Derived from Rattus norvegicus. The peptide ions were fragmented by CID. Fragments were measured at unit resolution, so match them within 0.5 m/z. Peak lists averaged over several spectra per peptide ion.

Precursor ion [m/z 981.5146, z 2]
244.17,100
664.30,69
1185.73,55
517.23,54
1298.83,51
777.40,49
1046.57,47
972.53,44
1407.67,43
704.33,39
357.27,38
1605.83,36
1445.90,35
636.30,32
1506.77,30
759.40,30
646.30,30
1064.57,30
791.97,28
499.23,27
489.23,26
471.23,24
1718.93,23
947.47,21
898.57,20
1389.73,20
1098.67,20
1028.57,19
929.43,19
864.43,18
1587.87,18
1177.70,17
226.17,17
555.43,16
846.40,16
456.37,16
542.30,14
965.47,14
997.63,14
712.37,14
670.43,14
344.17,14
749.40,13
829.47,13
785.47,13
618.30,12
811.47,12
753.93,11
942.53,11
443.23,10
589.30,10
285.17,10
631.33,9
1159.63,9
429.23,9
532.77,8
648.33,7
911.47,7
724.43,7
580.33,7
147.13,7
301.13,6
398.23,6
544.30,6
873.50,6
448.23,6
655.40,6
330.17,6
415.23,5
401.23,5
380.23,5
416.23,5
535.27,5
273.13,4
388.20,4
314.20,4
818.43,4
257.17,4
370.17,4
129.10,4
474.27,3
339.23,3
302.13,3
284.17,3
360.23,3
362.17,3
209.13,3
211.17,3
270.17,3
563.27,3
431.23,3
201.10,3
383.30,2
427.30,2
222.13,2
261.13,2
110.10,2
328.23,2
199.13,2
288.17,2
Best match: ESYHFLSTVIDDVVLPK (confidence 99%)
Formula: C91H140N20O28 | Monoisotopic mass: 1961.0146 Da | Explained intensity: 79% | Taxon: Rattus norvegicus
Identified fragments: 110.10 -> immonium H, 129.10 -> y1-18, 147.13 -> y1, 199.13 -> b2-18, 226.17 -> y2-18, 244.17 -> y2, 339.23 -> y3-18, 357.27 -> y3, 362.17 -> b3-18, 380.23 -> b3, 456.37 -> y4, 489.23 -> a4, 499.23 -> b4-18, 517.23 -> b4, 532.77 -> b9^2+, 555.43 -> y5, 589.30 -> b10^2+, 636.30 -> a5, 646.30 -> b5-18, 664.30 -> b5, 670.43 -> y6, 704.33 -> b12^2+, 749.40 -> a6, 753.93 -> b13^2+, 759.40 -> b6-18, 777.40 -> b6, 785.47 -> y7, 791.97 -> y14^2+, 846.40 -> b7-18, 864.43 -> b7, 873.50 -> y15^2+, 898.57 -> y8, 947.47 -> b8-18, 965.47 -> b8, 972.53 -> parent-18^2+, 997.63 -> y9, 1046.57 -> b9-18, 1064.57 -> b9, 1098.67 -> y10, 1159.63 -> b10-18, 1177.70 -> b10, 1185.73 -> y11, 1298.83 -> y12, 1389.73 -> b12-18, 1407.67 -> b12, 1445.90 -> y13, 1506.77 -> b13, 1587.87 -> b14-18, 1605.83 -> b14, 1718.93 -> b15